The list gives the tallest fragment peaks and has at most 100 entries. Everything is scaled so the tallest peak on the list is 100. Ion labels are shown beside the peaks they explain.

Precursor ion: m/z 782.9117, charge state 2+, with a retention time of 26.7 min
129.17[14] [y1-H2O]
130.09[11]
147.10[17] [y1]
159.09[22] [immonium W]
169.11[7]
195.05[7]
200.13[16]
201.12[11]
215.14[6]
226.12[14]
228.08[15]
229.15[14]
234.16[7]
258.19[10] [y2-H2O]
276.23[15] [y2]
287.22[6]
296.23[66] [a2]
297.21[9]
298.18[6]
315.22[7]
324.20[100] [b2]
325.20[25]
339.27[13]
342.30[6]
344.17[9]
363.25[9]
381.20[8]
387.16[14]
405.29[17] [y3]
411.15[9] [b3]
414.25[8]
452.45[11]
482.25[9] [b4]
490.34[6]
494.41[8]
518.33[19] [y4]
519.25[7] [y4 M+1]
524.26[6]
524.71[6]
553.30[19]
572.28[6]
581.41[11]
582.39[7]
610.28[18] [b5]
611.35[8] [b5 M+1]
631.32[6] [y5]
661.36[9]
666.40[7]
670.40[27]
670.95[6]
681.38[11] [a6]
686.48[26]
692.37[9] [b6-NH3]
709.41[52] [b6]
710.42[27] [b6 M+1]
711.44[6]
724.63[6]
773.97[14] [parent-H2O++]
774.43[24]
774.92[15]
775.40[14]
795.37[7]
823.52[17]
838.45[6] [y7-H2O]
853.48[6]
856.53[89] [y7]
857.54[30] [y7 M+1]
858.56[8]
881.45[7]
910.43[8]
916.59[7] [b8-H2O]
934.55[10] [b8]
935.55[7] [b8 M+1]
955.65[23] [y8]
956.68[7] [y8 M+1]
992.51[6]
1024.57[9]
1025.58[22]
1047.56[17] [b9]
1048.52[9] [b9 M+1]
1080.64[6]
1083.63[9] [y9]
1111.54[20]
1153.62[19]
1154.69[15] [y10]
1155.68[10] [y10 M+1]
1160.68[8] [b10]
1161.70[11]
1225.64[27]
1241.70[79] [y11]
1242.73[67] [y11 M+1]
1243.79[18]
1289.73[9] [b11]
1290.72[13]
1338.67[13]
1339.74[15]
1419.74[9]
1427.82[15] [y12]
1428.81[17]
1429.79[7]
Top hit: HWSAQVPQIIEEK
P(correct): 0.99
Molecular formula: C71H109N19O21
Theoretical neutral mass: 1563.8045 Da
Share of listed intensity explained: 55%
Cleavages seen: 11 of 12
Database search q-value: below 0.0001
From protein: Cobyrinic acid ac-diamide synthase (Nmar_1214, A9A5V5)
Protein's organism: Nitrosopumilus maritimus
Measured neutral mass: 1563.809 Da
Residues the ladder does not order: P7-Q8

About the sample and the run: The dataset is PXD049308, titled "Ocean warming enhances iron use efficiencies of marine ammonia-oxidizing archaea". Species sampled: Nitrosopumilus maritimus SCM1. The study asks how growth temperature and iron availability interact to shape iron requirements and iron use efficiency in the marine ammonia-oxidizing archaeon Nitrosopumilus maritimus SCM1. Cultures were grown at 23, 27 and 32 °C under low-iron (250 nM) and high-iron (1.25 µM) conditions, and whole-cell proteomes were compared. Sample conditions: strain: SCM1; material: whole cells; medium: trace metal clean medium with 1 mM ammonia. The digestion used trypsin. Recorded on Orbitrap Fusion. Fragment masses are of low resolution, good to about 0.5 m/z.